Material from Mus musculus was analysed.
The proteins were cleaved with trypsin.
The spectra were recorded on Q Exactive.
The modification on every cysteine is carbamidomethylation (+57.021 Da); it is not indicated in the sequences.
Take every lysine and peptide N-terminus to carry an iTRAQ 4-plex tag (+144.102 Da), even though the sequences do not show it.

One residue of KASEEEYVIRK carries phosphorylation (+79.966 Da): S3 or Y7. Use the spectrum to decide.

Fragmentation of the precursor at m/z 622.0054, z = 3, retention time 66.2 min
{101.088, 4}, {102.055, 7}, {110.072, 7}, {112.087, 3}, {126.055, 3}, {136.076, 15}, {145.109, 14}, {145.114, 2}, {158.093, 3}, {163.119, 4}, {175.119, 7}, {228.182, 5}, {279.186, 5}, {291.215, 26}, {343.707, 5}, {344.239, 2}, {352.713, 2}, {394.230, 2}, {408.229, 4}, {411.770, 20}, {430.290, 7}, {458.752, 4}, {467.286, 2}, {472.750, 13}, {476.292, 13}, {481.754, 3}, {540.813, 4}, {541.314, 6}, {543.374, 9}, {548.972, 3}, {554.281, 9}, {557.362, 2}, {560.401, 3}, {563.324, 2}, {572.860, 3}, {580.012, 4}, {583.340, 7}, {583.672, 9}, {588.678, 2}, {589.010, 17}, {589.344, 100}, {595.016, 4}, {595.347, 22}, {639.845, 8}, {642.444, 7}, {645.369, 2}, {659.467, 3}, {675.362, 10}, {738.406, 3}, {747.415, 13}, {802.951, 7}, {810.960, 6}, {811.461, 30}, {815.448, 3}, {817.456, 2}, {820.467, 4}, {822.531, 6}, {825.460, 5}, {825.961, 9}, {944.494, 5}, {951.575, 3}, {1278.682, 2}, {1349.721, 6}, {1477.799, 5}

Modification at S3 explains y5++ at 411.770, y6++ at 476.292 and y5 at 822.531; modification at Y7 does not. The modified site is S3, giving KAS(ph)EEEYVIRK.

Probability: 99%
Peak annotations: 291.22 -> y1, 560.40 -> y3, 659.47 -> y4, 822.53 -> y5, 411.77 -> y5++, 951.58 -> y6, 476.29 -> y6++, 540.81 -> y7++, 430.29 -> y2-NH3, 543.37 -> y3-NH3, 642.44 -> y4-NH3, 467.29 -> y6-H2O++, 1278.68 -> y9-H3PO4, 639.85 -> y9-H3PO4++, 1349.72 -> y10-H3PO4, 675.36 -> y10-H3PO4++, 557.36 -> b3-H3PO4, 279.19 -> b3-H3PO4++, 343.71 -> b4-H3PO4++, 815.45 -> b5-H3PO4, 408.23 -> b5-H3PO4++, 944.49 -> b6-H3PO4, 472.75 -> b6-H3PO4++, 554.28 -> b7-H3PO4++, 738.41 -> b10-H3PO4++, 589.34 -> precursor-H3PO4+++, 102.06 -> immonium E, 112.09 -> immonium R-NH3, 136.08 -> immonium Y, 145.11 -> whole tag